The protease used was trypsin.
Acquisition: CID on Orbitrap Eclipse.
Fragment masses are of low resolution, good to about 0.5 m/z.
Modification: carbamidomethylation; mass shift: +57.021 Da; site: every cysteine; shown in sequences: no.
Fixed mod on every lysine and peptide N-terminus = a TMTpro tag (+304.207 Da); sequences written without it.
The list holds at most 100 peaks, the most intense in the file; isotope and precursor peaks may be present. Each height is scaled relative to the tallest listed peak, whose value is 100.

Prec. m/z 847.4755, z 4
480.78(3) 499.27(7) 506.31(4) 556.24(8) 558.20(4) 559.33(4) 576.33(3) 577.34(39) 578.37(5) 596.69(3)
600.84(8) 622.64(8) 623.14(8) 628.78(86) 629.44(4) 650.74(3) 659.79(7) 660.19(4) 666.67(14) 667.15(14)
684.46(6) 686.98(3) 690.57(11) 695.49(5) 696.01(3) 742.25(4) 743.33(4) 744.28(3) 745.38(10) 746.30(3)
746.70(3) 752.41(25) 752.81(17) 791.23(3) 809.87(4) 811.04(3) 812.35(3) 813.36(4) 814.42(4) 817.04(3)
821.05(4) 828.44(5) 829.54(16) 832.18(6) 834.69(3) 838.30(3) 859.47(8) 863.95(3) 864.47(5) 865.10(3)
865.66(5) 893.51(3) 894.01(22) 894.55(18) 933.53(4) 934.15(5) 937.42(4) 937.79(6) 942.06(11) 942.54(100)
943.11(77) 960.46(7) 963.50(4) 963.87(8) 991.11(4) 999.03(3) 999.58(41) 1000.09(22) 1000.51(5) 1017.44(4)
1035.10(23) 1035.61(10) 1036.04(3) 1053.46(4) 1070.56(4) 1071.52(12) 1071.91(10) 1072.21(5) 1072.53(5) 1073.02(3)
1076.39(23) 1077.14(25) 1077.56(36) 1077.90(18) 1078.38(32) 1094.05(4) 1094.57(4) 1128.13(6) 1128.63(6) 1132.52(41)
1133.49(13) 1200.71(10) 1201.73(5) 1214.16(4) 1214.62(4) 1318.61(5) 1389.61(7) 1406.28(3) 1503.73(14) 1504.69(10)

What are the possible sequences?
NSAPANTGDWANPPGKPATKPVQR
How sure: 0.99
Other candidates: none close

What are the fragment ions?
y4	499.27
y8	1200.71
y11(2+)	894.01
y12(3+)	628.78
y13(2+)	999.58
y13(3+)	667.15
y14(2+)	1035.10
y14(3+)	690.57
y15(2+)	1128.13
y17(2+)	1214.16
b2	506.31
b3	577.34
b5	745.38
b6	859.47
b7	960.46
b8	1017.44
b9	1132.52
b10	1318.61
b11	1389.61
b12	1503.73
b12(2+)	752.41
b23(3+)	1071.91
b3-18	559.33
y12(2+) or b7-18	942.54
b3+i	578.37
b5+i	746.30
b9+i	1133.49
y8+i	1201.73
b12+i	1504.69

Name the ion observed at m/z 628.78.
m/z: 628.78 | Ion: y12(3+) | Description: the last 12 residues (PPGKPATKPVQR), charge 3+